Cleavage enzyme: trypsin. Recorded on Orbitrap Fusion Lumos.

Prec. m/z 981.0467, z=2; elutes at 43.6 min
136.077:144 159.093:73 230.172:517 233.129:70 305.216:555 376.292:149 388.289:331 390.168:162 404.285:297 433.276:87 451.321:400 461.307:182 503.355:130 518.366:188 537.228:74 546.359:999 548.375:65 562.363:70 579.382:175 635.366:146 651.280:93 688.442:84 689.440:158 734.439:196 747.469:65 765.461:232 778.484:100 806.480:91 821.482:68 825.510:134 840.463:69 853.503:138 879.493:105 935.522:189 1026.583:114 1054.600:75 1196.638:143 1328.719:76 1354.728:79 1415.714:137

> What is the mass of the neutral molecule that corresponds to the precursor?
Subtract 1.00728 from the m/z and multiply the result by 2: 1960.079 Da.

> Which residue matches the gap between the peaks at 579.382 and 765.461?
Observed difference: 186.079. Matching residue: tryptophan (W). Residue mass: 186.079.

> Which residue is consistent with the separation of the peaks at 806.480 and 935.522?
gap=129.042; residue=glutamate (E); residue mass=129.043

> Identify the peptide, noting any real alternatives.
[Acetyl]-AK[TMTpro]PYEFNWQK[TMTpro]
Probability correct: 99%

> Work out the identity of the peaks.
ion	m/z
b2	546.359
tag ion	305.216
y1	451.321
y3	765.461
b5	935.522
a2	518.366
y2	579.382
int(PYE)	390.168
imm(Y)	136.077
b7	1196.638
y8	1415.714
y5	1026.583
y4	879.493
a4	778.484
int(PYEFN)	651.280
b4	806.480
imm(W)	159.093
y2-NH3	562.363